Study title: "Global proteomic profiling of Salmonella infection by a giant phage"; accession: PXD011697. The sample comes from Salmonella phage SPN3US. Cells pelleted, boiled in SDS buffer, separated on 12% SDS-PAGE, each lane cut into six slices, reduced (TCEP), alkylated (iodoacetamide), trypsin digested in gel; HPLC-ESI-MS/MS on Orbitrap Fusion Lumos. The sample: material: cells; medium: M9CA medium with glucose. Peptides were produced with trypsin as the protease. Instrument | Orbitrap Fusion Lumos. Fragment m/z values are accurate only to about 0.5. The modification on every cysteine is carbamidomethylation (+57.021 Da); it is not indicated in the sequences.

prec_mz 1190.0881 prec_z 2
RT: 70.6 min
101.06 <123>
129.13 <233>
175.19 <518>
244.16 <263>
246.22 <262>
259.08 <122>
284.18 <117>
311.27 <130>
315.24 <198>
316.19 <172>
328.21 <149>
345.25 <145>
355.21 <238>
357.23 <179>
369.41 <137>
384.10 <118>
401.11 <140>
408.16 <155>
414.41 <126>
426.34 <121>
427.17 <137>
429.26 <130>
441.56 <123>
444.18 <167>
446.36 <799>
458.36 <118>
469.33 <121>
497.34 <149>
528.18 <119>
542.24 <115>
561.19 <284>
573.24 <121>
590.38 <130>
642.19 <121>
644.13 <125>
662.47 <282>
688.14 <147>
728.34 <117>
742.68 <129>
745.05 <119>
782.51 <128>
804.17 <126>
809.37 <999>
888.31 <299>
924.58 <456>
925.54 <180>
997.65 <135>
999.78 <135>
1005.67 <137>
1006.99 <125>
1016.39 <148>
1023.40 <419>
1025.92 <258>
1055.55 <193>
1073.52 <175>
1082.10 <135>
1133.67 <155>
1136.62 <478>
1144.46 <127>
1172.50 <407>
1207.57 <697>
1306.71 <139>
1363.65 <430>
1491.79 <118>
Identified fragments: 175.19 [y1], 246.22 [y2], 345.25 [y3], 446.36 [y4], 561.19 [y5], 662.47 [y6], 809.37 [y7], 924.58 [y8], 1023.40 [y9], 1136.62 [y10], 1207.57 [y11], 1306.71 [y12], 1363.65 [y13], 1491.79 [y14], 804.17 [y15^2], 997.65 [y18^2], 1025.92 [y19^2], 1133.67 [y21^2], 644.13 [b6], 888.31 [b8], 1016.39 [b9], 1073.52 [b10], 1172.50 [b11], 328.21 [y3-NH3], 429.26 [y4-NH3], 311.27 [b3-H2O], 497.34 [b5-H2O], 1055.55 [b10-H2O], 925.54 [y8 M+1]
Sequences that fit:
1) LSQGEEEDKGVALVDFTDTVAR [0.99]
Mass error: +0.6 ppm
Explained intensity: 64%
Backbone bonds with an ion: 19 of 21
From protein: Putative nuclease SbcCD D subunit (SPN3US_0027, G5DEC0)
Location: 231-252